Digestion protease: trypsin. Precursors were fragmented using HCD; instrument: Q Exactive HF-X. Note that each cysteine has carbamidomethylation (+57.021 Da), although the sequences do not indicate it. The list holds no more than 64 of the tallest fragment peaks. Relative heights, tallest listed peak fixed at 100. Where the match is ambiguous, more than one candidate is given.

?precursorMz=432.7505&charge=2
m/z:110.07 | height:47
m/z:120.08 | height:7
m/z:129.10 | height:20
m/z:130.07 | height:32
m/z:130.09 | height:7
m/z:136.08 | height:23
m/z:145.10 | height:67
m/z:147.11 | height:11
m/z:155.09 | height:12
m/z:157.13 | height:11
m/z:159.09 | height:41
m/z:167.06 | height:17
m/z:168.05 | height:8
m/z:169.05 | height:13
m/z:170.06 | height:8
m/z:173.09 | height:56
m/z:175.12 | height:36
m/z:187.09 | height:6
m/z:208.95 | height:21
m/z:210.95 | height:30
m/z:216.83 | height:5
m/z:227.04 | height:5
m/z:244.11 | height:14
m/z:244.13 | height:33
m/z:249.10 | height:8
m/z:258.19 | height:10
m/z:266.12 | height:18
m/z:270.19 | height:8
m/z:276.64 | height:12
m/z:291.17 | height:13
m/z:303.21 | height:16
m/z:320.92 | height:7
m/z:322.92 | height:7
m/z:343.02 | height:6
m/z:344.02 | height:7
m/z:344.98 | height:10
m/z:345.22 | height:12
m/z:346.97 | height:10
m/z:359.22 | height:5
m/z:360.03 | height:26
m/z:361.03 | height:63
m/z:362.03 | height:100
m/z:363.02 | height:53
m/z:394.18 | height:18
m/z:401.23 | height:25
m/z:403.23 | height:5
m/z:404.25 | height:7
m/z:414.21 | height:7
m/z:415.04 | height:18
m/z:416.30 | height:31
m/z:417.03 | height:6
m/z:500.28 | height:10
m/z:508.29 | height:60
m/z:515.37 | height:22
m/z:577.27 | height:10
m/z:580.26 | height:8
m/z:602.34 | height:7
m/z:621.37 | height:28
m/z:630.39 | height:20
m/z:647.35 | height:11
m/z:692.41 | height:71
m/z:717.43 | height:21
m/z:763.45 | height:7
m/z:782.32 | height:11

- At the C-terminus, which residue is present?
  Arginine, R.

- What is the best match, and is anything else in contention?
  1) TAAIYLGR - confident, 99%

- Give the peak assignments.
  y6: 692.41
a2: 145.10
y4: 508.29
b2: 173.09
y1: 175.12
b3: 244.13
y5: 621.37
immonium Y: 136.08
y3: 345.22
y7: 763.45

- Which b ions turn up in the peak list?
  b2 and b3.

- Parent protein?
  Thioredoxin reductase (A0A0F7SW89), residues 44 to 51.